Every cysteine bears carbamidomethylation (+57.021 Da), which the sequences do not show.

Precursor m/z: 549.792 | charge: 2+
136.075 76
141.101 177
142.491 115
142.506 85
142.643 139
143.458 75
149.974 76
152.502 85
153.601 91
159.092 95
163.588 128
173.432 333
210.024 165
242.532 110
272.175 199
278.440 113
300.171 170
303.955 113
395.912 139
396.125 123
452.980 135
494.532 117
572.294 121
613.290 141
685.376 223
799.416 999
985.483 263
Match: LWNLNNYR[Label:13C(6)]
P(correct): 0.99
Formula: C44[13C]6H73N15O13
Calculated monoisotopic mass: 1097.5714 Da
Intensity explained: 47%
Backbone bonds with an ion: 4 of 7
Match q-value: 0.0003
Taxon: Homo sapiens
Neutral mass: 1097.569 Da
Stretches of unproven order: N5-R8
Peak identities: imm. Y 136.075 | imm. W 159.092 | a2 272.175 | b2 300.171 | y4 572.294 | y5 685.376 | y6 799.416 | y7 985.483

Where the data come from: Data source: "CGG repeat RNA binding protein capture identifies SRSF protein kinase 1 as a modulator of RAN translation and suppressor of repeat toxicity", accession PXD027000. The sample was taken from Homo sapiens. Triplex SILAC HEK293T, PP7-tagged RNA baits captured with PCP-3xFLAG on M2 FLAG beads; on-bead DTT reduction and trypsin digestion; 50 cm PepMap C18 nano-LC, 180 min gradient; Orbitrap Fusion. The enzyme used for digestion was trypsin. Acquisition details: instrument Orbitrap Fusion, fragmentation HCD.